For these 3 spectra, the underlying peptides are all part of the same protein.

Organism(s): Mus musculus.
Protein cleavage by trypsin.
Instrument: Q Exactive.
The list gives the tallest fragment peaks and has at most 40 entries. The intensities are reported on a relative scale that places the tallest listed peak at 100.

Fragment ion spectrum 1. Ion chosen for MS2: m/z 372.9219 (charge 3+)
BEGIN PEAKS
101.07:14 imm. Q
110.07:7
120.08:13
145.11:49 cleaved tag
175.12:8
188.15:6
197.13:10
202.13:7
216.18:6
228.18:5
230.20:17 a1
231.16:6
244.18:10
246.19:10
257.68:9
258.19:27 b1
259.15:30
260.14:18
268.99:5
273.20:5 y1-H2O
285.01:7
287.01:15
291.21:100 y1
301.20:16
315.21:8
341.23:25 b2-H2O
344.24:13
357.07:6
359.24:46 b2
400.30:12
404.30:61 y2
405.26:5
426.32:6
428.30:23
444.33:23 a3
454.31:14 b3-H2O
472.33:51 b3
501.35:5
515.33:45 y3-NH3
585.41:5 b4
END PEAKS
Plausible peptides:
- (itraq4)-LTLLQLK(itraq4) | probable, 90%

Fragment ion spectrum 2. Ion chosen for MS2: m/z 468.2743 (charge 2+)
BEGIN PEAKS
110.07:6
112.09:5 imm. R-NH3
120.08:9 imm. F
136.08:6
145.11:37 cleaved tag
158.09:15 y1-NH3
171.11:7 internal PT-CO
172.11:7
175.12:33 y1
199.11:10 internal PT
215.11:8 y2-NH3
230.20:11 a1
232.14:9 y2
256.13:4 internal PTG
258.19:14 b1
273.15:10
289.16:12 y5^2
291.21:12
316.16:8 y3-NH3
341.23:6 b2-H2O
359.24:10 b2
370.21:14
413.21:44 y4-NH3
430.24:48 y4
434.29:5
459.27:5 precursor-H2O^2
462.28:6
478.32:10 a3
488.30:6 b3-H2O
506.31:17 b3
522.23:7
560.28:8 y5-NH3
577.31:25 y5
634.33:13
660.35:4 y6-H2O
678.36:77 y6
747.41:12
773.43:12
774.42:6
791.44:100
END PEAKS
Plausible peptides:
- (itraq4)-LTFPTGR | secure, 99%

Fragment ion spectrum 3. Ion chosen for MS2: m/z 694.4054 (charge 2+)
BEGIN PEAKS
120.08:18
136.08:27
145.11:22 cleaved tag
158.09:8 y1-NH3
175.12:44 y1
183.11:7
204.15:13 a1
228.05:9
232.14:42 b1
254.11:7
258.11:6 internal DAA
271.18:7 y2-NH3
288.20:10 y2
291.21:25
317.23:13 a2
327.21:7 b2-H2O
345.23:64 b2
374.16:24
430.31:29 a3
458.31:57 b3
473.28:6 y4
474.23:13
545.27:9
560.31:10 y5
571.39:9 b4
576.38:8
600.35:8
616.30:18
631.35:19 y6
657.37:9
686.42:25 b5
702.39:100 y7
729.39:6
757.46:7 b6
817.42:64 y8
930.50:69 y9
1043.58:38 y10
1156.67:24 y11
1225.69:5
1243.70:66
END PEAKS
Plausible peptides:
- (itraq4)-SLLLDAASGQLR | secure, 99%

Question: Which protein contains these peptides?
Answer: Putative phospholipase B-like 2 (Plbd2, Q3TCN2).

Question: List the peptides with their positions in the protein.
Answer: SLLLDAASGQLR (68-79), LTLLQLK (189-195), LTFPTGR (205-211).

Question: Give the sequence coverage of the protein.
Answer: In residues: 26 of 594, or 4%.